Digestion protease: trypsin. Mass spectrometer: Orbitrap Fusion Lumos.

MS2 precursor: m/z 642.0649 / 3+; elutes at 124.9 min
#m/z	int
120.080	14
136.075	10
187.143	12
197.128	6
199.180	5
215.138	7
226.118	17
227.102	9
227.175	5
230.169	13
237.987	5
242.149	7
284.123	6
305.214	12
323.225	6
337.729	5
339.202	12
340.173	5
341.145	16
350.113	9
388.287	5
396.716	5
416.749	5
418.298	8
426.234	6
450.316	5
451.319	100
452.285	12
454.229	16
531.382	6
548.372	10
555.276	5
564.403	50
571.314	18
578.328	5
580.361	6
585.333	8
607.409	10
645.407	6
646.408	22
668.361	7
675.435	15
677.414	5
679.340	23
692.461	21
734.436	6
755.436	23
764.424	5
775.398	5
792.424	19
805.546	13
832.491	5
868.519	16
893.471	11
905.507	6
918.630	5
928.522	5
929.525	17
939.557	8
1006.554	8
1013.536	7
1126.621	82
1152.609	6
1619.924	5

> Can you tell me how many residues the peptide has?
Length: 14 residues.

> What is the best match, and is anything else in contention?
ITPENLPQILLQLK[TMTpro] (very strong, 99%)

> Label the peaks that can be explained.
187.143 (a2), 197.128 (b2-H2O), 215.138 (b2), 305.214 (tag ion), 339.202 (internal LPQ), 341.145 (internal PEN), 451.319 (y1), 452.285 (internal LPQI), 454.229 (internal PENL), 555.276 (b5), 564.403 (y2), 668.361 (b6), 675.435 (y3-NH3), 679.340 (internal PENLPQ), 692.461 (y3), 805.546 (y4), 893.471 (b8), 918.630 (y5), 1006.554 (b9)